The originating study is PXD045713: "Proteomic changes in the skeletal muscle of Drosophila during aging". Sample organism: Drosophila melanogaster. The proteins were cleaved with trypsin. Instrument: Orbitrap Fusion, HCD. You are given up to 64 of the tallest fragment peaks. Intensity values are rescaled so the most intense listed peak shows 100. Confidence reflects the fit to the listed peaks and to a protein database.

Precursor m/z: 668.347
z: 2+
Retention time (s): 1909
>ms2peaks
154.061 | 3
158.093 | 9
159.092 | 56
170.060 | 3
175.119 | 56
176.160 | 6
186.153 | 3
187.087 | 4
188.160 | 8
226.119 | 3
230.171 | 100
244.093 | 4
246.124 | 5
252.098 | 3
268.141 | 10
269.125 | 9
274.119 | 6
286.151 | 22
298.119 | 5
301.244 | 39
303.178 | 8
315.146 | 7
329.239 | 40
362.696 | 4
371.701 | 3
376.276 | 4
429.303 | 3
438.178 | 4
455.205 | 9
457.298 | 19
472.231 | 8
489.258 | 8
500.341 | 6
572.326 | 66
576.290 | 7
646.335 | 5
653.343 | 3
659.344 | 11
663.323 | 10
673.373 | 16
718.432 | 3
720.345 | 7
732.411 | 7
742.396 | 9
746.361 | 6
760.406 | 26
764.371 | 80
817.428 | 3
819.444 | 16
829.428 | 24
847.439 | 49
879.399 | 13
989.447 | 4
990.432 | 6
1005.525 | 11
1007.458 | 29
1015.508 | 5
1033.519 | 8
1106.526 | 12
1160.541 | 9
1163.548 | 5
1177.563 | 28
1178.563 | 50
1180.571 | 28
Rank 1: [TMT6plex]-VQDTSSWQR, high, 99%
Bonds covered: 8 of 8 | Protein: Tiggrin (Tig, Q9VMD9) | Position in protein: 391-399 | Organism: Drosophila melanogaster
Fragment ions: {"158.09": "y1-17", "159.09": "immonium W", "175.12": "y1", "230.17": "intact tag", "244.09": "QD internal", "246.12": "SW-28 internal", "274.12": "SW internal", "286.15": "y2-17", "301.24": "a1", "303.18": "y2", "315.15": "WQ internal", "329.24": "b1", "429.30": "a2", "457.30": "b2", "472.23": "y3-17", "489.26": "y3", "572.33": "b3", "576.29": "y4", "659.34": "precursor-18^2", "663.32": "y5", "673.37": "b4", "732.41": "a5", "742.40": "b5-18", "746.36": "y6-18", "760.41": "b5", "764.37": "y6", "819.44": "a6", "829.43": "b6-18", "847.44": "b6", "879.40": "y7", "989.45": "y8-18", "990.43": "y8-17", "1005.53": "a7", "1007.46": "y8", "1015.51": "b7-18", "1033.52": "b7"}